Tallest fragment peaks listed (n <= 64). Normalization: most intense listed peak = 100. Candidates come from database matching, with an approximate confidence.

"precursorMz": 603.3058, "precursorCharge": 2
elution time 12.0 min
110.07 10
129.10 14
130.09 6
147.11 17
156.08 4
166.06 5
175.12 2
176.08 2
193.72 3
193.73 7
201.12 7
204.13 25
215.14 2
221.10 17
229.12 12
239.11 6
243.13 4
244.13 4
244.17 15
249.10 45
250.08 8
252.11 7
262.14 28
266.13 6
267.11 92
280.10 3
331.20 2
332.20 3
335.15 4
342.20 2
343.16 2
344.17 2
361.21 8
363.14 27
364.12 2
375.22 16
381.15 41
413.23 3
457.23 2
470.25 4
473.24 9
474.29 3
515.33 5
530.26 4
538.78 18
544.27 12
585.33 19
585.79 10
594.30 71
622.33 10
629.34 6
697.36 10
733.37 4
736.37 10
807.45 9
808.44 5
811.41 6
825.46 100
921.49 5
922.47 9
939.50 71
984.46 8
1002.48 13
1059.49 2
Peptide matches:
1. EHNPVRGPDGK	99%
Calculated mass: 1204.5949 Da
Precursor error: +1.8 ppm
Source protein: Serine protease inhibitor Kazal-type 5 (SPINK5, Q9NQ38)
Location: 513-523
Protein's organism: Homo sapiens
Order not shown by the fragments: P4-V5, G7-D9
Interpreted peaks:
| m/z | ion |
|---|---|
| 110.07 | immonium H |
| 129.10 | y1-18 |
| 130.09 | y1-17 |
| 147.11 | y1 |
| 204.13 | y2 |
| 239.11 | a2 |
| 249.10 | b2-18 |
| 252.11 | int(HN) |
| 267.11 | b2 |
| 363.14 | b3-18 |
| 364.12 | b3-17 |
| 381.15 | b3 |
| 413.23 | y8^2 |
| 470.25 | y9^2 |
| 473.24 | y5 |
| 530.26 | b10^2 |
| 538.78 | y10^2 |
| 594.30 | parent-18^2 |
| 622.33 | int(PVRGPD) |
| 629.34 | y6 |
| 733.37 | b6 |
| 807.45 | y8-18 |
| 825.46 | y8 |
| 921.49 | y9-18 |
| 922.47 | y9-17 |
| 939.50 | y9 |
| 984.46 | b9-18 |
| 1002.48 | b9 |
| 1059.49 | b10 |

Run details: The sample was taken from Homo sapiens. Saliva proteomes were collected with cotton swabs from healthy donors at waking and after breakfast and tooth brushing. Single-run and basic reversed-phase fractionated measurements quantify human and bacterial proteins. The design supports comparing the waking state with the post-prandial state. Proteins were cut into peptides with trypsin. The fragments were produced by HCD.